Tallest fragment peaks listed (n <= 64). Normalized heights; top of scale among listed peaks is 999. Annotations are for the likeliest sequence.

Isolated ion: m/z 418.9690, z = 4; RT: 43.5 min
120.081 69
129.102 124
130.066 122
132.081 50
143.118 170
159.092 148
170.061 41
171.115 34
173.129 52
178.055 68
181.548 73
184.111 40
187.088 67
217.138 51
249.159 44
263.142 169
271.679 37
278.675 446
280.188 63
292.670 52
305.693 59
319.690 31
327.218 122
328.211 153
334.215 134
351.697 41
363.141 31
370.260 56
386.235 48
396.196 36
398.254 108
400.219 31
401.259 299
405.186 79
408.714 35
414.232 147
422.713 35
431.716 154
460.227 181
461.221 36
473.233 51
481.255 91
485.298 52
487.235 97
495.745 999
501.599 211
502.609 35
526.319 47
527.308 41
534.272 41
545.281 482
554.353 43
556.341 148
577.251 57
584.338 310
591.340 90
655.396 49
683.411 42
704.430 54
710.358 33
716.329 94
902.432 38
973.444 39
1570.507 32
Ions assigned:
| m/z | ion |
|---|---|
| 577.251 | y4 |
| 460.227 | y6^2 |
| 495.745 | y7^2 |
| 545.281 | y8^2 |
| 501.599 | y11^3 |
| 171.115 | b2 |
| 327.218 | b3 |
| 398.254 | b4 |
| 584.338 | b5 |
| 292.670 | b5^2 |
| 683.411 | b6 |
| 716.329 | y5-NH3 |
| 902.432 | y6-NH3 |
| 973.444 | y7-NH3 |
| 487.235 | y7-NH3^2 |
| 143.118 | a2 |
| 370.260 | a4 |
| 556.341 | a5 |
| 414.232 | int. RAW |
| 159.092 | immonium W |
Likeliest peptide: GIRAWVAWRNRC[Carbamidomethyl]Q, probability 0.99
Calculated monoisotopic mass: 1671.8528 Da
Precursor error: -3.6 ppm
Share of listed intensity explained: 51%
Bond coverage: 7 of 12
Measured neutral mass: 1671.847 Da

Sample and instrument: Taxonomy: Homo sapiens. Sample conditions: material: tear fluid; extract: endogenous peptides (10 kDa filtrate). The peptides were measured without protease digestion. MS2 spectra: HCD, acquired on Orbitrap Eclipse.